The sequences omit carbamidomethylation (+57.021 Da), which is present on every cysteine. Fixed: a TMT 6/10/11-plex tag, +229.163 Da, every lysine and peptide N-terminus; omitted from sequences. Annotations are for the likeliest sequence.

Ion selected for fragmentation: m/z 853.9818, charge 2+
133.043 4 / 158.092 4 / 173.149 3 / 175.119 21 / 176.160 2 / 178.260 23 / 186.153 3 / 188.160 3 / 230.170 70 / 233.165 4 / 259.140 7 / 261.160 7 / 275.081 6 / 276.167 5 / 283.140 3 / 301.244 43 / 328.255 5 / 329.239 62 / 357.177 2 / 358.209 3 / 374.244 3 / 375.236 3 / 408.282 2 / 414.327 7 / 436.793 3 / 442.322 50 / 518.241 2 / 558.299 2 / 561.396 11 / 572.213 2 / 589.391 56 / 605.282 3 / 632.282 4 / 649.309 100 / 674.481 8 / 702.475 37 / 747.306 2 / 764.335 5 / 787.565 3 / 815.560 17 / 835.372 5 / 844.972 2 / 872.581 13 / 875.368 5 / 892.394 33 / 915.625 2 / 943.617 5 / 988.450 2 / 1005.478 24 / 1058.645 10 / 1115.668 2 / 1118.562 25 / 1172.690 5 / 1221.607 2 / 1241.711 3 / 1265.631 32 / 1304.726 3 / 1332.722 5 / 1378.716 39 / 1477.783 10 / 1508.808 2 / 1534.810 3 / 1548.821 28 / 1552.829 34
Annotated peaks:
ion	m/z
y1 +R	175.12
y2 +T	276.17
y3 +V	375.24
y6 +GGC	649.31
y7 +D	764.34
y8 +A	835.37
y9 +G	892.39
y10 +L	1005.48
y11 +L	1118.56
y12 +F	1265.63
y13 +L	1378.72
b1 +V	329.24
b2 +L	442.32
b3 +F	589.39
b4 +L	702.48
b5 +L	815.56
b6 +G	872.58
b7 +A	943.62
b8 +D	1058.65
b9 +G	1115.67
b10 +G	1172.69
b11 +C	1332.72
y1-NH3	158.09
y2-NH3	259.14
y3-NH3	358.21
y4-NH3	518.24
y6-NH3	632.28
y7-NH3	747.31
y9-NH3	875.37
y10-NH3	988.45
a1	301.24
a2	414.33
a3	561.40
a4	674.48
a5	787.57
a7	915.63
a11	1304.73
precursor-H2O 2+	844.97
int(LF-CO)	233.17
int(LF)	261.16
int(GGC)	275.08
int(LGAD)	357.18
int(LFL)	374.24
C(cam) immonium	133.04
intact tag	230.17
Candidates, best first: {"VLFLLGADGGCVTR": "90%"}
Monoisotopic mass: 1705.9388 Da; Precursor error: +6.0 ppm; Backbone bonds with an ion: 13 of 13; From protein: NADH-ubiquinone oxidoreductase 75 kDa subunit, mitochondrial (Ndufs1, G3HDL7); Location: 544-557; Measured neutral mass: 1705.949 Da

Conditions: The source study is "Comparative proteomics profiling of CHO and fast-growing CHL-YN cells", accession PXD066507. Species of origin: Cricetulus griseus. The sample: tmt channels: CHO-K1-IgG cells, CHL-YN-IgG cells, lung tissue (triplicates); fraction: 23. The protease here was trypsin. Mass spectrometer: Orbitrap Fusion Lumos. Fragmentation method: HCD.